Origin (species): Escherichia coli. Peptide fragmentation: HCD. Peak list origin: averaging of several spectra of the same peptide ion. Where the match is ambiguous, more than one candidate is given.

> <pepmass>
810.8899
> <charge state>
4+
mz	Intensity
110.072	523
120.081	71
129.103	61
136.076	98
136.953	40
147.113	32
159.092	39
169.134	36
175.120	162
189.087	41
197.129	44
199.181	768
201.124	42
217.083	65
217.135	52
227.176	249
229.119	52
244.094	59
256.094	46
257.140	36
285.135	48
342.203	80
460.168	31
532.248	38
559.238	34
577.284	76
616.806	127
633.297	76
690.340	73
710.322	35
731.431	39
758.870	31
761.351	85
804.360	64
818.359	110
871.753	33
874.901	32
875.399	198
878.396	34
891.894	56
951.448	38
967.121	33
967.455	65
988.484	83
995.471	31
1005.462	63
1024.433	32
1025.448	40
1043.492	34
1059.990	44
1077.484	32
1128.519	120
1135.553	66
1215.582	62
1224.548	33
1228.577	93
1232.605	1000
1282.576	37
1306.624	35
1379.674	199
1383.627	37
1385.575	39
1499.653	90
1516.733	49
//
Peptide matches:
1. ILDTGEGVSIHEMDNLHFPFINQTQNDR | 99%
Intensity explained: 77%
Protein's organism: Escherichia coli
Fragment annotation: {"175.120": "y1", "532.248": "y4", "633.297": "y5", "761.351": "y6", "875.399": "y7", "988.484": "y8", "1135.553": "y9", "1232.605": "y10", "616.806": "y10++", "1379.674": "y11", "690.340": "y11++", "1516.733": "y12", "758.870": "y12++", "995.471": "y16++", "1059.990": "y17++", "1128.519": "y18++", "1228.577": "y20++", "1306.624": "y22++", "967.121": "y25+++", "1005.462": "y26+++", "227.176": "b2", "342.203": "b3", "1215.582": "y10-NH3", "199.181": "a2", "189.087": "internal-DT-CO", "201.124": "internal-SI", "217.083": "internal-DT", "229.119": "internal-LD", "244.094": "internal-GEG", "257.140": "internal-HF-CO", "285.135": "internal-HF", "110.072": "imm H", "120.081": "imm F", "967.455": "y25+++ isotope"}